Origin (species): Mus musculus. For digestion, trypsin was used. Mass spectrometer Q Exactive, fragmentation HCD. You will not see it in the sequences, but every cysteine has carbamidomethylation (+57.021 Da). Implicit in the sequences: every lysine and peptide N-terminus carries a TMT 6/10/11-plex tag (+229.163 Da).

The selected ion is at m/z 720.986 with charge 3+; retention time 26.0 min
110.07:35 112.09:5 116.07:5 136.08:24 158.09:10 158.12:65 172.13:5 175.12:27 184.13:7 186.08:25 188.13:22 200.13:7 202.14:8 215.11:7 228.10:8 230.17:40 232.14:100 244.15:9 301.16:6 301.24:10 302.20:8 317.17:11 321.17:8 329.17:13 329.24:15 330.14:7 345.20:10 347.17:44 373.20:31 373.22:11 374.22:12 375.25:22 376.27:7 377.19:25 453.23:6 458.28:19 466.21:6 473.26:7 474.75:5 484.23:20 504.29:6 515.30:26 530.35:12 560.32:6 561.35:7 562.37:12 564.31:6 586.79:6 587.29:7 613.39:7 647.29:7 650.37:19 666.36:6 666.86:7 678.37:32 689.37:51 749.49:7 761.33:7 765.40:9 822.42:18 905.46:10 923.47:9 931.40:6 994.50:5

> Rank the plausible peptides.
VEGYSGTAGDSM[Oxidation]NYHN[Deamidated]GR
Estimated confidence: 99%

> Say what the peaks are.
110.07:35 [Imm-H] 112.09:5 [Imm-R-17] 116.07:5 [?] 136.08:24 [Imm-Y] 158.09:10 [y1-17] 158.12:65 [?] 172.13:5 [?] 175.12:27 [y1] 184.13:7 [?] 186.08:25 [?] 188.13:22 [?] 200.13:7 [?] 202.14:8 [?] 215.11:7 [y2-17] 228.10:8 [?] 230.17:40 [cleaved tag] 232.14:100 [y2] 244.15:9 [?] 301.16:6 [?] 301.24:10 [a1] 302.20:8 [?] 317.17:11 [?] 321.17:8 [?] 329.17:13 [?] 329.24:15 [b1] 330.14:7 [y3-17] 345.20:10 [?] 347.17:44 [y3] 373.20:31 [?] 373.22:11 [?] 374.22:12 [?] 375.25:22 [?] 376.27:7 [?] 377.19:25 [?] 453.23:6 [?] 458.28:19 [b2] 466.21:6 [?] 473.26:7 [?] 474.75:5 [?] 484.23:20 [y4] 504.29:6 [?] 515.30:26 [b3] 530.35:12 [?] 560.32:6 [?] 561.35:7 [?] 562.37:12 [?] 564.31:6 [?] 586.79:6 [?] 587.29:7 [?] 613.39:7 [?] 647.29:7 [y5] 650.37:19 [a4] 666.36:6 [?] 666.86:7 [?] 678.37:32 [b4] 689.37:51 [?] 749.49:7 [?] 761.33:7 [y6] 765.40:9 [b5] 822.42:18 [b6] 905.46:10 [b7-18] 923.47:9 [b7] 931.40:6 [y8-64] 994.50:5 [b8]

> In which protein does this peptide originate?
Tenascin (Tnc, Q80YX1), residues 2012 to 2029.